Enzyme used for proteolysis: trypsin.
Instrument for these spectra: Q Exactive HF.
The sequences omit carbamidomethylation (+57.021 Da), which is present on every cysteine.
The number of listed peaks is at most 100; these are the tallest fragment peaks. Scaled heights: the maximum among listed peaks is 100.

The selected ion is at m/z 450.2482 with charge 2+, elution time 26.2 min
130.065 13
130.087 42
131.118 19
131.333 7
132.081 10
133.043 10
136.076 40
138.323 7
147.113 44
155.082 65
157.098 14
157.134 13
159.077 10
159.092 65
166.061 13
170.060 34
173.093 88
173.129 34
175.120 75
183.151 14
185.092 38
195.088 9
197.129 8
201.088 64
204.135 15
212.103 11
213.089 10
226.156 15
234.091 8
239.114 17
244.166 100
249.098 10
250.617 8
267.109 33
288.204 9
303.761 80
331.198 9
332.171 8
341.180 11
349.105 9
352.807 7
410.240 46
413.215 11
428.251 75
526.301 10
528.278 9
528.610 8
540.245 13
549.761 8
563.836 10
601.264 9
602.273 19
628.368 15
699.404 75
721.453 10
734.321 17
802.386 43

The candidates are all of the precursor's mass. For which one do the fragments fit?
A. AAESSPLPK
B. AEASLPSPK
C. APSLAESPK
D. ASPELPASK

Option B: AEASLPSPK. b and y ions matched to peaks: 3 for A, 7 for B, 3 for C and 2 for D.

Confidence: almost certain, 99%
Peak annotations:
  130.087 y1-17
  147.113 y1
  173.093 a2
  201.088 b2
  226.156 y2-18
  244.166 y2
  331.198 y3
  410.240 y4-18
  428.251 y4
  628.368 y6
  699.404 y7